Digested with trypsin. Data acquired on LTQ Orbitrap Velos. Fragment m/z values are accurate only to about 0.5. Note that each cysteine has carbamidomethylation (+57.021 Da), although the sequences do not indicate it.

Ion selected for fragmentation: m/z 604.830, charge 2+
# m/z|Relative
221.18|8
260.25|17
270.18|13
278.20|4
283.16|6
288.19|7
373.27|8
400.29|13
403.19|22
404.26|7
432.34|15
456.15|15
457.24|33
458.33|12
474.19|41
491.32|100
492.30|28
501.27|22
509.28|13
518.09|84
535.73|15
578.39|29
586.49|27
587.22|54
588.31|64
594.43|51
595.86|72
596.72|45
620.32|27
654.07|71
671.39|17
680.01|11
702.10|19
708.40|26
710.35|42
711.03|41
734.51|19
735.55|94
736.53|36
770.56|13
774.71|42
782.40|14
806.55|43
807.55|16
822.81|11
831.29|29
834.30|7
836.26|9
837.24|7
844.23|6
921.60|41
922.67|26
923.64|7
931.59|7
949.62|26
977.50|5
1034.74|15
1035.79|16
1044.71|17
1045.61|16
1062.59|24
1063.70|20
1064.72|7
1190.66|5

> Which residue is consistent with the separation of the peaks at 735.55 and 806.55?
The peaks are 71.00 apart, matching alanine (A) with residue mass 71.04.

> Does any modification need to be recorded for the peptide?
None.

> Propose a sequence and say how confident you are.
SSLDAFSQILK, 99%

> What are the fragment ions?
{"260.25": "y2 or a3", "270.18": "b3-H2O", "288.19": "b3", "373.27": "y3", "403.19": "b4", "404.26": "b4 M+1", "474.19": "b5", "501.27": "y4", "518.09": "y9^2+", "588.31": "y5", "595.86": "parent-H2O^2+", "708.40": "b7", "735.55": "y6", "736.53": "y6 M+1", "806.55": "y7", "807.55": "y7 M+1", "921.60": "y8", "922.67": "y8 M+1", "931.59": "b9-H2O", "949.62": "b9", "1034.74": "y9", "1062.59": "b10", "1063.70": "b10 M+1"}